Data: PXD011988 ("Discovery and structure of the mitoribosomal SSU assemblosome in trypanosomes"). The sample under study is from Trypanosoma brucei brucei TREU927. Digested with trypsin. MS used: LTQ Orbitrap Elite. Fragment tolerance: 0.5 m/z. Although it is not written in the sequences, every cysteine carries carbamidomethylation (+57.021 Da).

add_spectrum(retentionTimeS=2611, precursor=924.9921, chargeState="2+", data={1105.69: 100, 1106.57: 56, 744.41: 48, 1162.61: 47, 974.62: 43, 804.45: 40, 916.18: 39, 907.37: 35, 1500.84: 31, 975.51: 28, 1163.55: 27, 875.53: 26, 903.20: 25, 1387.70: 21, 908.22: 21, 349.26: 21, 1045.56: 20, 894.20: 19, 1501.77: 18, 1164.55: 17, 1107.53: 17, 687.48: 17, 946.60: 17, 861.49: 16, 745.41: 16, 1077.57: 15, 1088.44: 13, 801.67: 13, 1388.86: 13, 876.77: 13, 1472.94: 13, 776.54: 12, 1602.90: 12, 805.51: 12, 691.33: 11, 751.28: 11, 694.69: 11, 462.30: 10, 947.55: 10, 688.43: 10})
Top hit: RLFCNIGLMGPQITTK
P(correct): 0.99
Alternative assignments: -
Modified residues: only the fixed ones; Elemental formula: C81H137N23O22S2; Calculated mass: 1847.9750 Da; Explained intensity: 78%; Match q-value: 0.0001; Protein match: Uncharacterized protein (Tb11.01.2920, Q383G5); Residues: 119-134; Observed mass: 1847.970 Da; Residues the ladder does not order: R1-N5, P11-Q12, T15-K16
Marked peaks:
mz,ion
349.26,y3
462.30,y4
687.48,y6
688.43,y6 13C
691.33,b5
694.69,b12 2+
744.41,y7
745.41,y7 13C
776.54,a6
801.67,b14 2+
804.45,b6
805.51,b6 13C
861.49,b7
875.53,y8
916.18,parent-H2O 2+
946.60,a8
974.62,b8
975.51,b8 13C
1045.56,y10
1077.57,a9
1105.69,b9
1106.57,b9 13C
1162.61,b10
1163.55,b10 13C
1387.70,b12
1388.86,b12 13C
1500.84,b13
1501.77,b13 13C